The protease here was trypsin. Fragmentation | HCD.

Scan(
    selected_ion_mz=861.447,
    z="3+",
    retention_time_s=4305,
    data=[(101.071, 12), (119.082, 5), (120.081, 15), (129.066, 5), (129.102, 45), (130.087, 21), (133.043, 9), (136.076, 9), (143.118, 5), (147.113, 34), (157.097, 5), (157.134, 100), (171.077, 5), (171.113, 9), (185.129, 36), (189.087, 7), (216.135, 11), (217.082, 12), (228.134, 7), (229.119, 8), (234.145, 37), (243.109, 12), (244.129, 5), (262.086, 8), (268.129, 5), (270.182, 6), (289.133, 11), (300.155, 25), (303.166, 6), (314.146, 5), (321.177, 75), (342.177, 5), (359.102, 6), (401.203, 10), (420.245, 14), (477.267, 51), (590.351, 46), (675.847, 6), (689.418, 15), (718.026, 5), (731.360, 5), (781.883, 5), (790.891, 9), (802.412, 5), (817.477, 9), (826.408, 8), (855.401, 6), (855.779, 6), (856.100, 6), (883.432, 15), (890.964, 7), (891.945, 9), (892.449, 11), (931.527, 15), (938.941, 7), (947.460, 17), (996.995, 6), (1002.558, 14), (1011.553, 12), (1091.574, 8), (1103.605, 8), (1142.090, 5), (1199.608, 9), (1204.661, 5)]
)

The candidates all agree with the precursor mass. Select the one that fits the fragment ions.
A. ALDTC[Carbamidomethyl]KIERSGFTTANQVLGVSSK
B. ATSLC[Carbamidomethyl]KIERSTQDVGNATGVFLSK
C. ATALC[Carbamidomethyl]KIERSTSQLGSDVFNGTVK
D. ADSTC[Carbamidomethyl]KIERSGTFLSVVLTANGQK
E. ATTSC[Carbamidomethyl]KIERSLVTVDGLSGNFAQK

A, i.e. ALDTC[Carbamidomethyl]KIERSGFTTANQVLGVSSK. Count the b and y ions that match: 26 for A, 2 for B, 2 for C, 1 for D and 1 for E.

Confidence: 99%
Annotation:
* 157.134 = a2
* 321.177 = y3
* 477.267 = y5
* 590.351 = y6
* 129.102 = y1-H2O
* 234.145 = y2
* 185.129 = b2
* 147.113 = y1
* 300.155 = b3
* 130.087 = y1-NH3
* 947.460 = b17 2+
* 689.418 = y7
* 931.527 = y9
* 883.432 = b16 2+
* 120.081 = immonium F
* 1002.558 = y10
* 420.245 = y4
* 217.082 = DT internal
* 1011.553 = y19 2+
* 101.071 = immonium Q
* 243.109 = NQ internal
* 289.133 = C[Carbamidomethyl]K internal
* 216.135 = y2-H2O
* 401.203 = b4
* 790.891 = b14 2+
* 133.043 = immonium C(cam)
* 171.113 = LG internal
* 817.477 = y8
* 1199.608 = y22 2+
* 826.408 = b15 2+
* 1103.605 = y11
* 1091.574 = y20 2+
* 229.119 = LD internal
* 262.086 = TC[Carbamidomethyl] internal
* 189.087 = DT-CO internal
* 890.964 = y17 2+
* 228.134 = QV internal
* 938.941 = b17-NH3 2+
* 855.779 = prec-NH3 3+
* 303.166 = y3-H2O
* 270.182 = VLG internal
* 996.995 = b18 2+
* 244.129 = GVS internal
* 1204.661 = y12
* 781.883 = b14-H2O 2+
* 802.412 = b7
* 314.146 = ANQ internal
* 157.097 = GV internal
* 143.118 = LG-CO internal
* 1142.090 = y21 2+
* 342.177 = NQV internal
* 731.360 = b13-H2O 2+